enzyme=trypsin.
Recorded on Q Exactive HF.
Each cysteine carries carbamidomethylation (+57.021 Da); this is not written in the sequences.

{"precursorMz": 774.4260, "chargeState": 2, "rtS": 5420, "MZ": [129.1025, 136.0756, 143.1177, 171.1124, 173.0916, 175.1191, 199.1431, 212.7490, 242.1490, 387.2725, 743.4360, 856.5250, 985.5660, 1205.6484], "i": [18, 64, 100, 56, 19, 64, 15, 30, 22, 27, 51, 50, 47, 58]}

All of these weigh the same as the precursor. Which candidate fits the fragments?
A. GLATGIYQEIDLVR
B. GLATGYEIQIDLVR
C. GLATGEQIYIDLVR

The answer is B.

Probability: 99%
Interpreted peaks:
m/z 136.0756: Y immonium
m/z 143.1177: a2+
m/z 171.1124: b2+
m/z 173.0916: int AT
m/z 175.1191: y1+
m/z 242.1490: b3+
m/z 387.2725: y3+
m/z 743.4360: y6+
m/z 856.5250: y7+
m/z 985.5660: y8+
m/z 1205.6484: y10+